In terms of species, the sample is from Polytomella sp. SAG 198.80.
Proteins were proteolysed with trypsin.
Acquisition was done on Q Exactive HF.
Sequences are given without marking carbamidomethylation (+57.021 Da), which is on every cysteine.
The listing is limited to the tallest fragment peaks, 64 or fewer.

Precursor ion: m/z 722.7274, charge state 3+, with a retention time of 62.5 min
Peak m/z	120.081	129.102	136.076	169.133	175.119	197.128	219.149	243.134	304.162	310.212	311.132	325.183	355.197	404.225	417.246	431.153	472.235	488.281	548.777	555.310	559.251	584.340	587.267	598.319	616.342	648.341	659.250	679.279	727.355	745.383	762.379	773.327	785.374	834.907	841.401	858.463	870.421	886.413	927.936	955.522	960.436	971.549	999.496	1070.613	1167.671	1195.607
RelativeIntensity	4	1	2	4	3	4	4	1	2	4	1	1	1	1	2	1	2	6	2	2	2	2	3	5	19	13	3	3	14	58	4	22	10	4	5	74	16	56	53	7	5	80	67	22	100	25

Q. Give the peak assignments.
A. y1 at 175.12 | y2 at 304.16 | y3 at 417.25 | y4 at 488.28 | y5 at 616.34 | y6 at 745.38 | y7 at 858.46 | y8 at 971.55 | y9 at 1070.61 | y10 at 1167.67 | y10^2+ at 584.34 | b4 at 472.24 | b5 at 587.27 | b7 at 773.33 | b8 at 886.41 | b9 at 999.50 | b10^2+ at 548.78 | b11 at 1195.61 | b11^2+ at 598.32 | internal PV-CO at 169.13 | internal PV at 197.13 | internal IE at 243.13 | internal LPV at 310.21

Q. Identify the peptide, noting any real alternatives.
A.
1. KVEDDEGLLPVLIEQALER [99%]

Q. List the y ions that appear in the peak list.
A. y1, y2, y3, y4, y5, y6, y7, y8, y9 and y10.

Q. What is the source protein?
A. Aquaporin (PPAR00522_LOCUS2143, A0A7S0Y899, Polytomella parva), residues 35 to 53.

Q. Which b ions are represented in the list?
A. b4, b5, b7, b8, b9, b10 and b11.